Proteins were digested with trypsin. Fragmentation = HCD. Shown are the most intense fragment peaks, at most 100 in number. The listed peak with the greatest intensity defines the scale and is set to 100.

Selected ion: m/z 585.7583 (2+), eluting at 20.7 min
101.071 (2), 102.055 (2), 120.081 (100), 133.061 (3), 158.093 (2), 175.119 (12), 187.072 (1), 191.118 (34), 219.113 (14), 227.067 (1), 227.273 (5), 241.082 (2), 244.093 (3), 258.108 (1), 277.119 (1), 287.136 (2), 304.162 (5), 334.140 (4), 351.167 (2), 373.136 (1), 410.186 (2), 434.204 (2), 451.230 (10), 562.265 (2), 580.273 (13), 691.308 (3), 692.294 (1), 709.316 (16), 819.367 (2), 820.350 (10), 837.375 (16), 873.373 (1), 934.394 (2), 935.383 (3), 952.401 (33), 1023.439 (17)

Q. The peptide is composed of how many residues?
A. Number of residues: 9.

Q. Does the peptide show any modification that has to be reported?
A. No.

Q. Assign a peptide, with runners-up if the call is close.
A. FADQEEFER [confident]

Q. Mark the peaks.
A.
y1: 175.119
y2: 304.162
y3: 451.230
y4: 580.273
y5: 709.316
y6: 837.375
y7: 952.401
y8: 1023.439
b2: 219.113
b3: 334.140
y1-NH3: 158.093
y2-NH3: 287.136
y3-NH3: 434.204
y4-H2O: 562.265
y5-H2O: 691.308
y5-NH3: 692.294
y6-H2O: 819.367
y6-NH3: 820.350
y6-H2O++: 410.186
y7-H2O: 934.394
y7-NH3: 935.383
a2: 191.118
internal AD: 187.072
internal DQ: 244.093
internal QE: 258.108
internal EF: 277.119
internal DQE: 373.136
imm. Q: 101.071
imm. E: 102.055
imm. F: 120.081

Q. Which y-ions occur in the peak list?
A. y1, y2, y3, y4, y5, y6, y7 and y8.

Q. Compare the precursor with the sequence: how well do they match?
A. The error is +2.7 ppm, given a calculated m/z of 585.7567.

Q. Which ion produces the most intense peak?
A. At m/z 120.081 the ion is imm. F, which denotes the immonium ion of phenylalanine.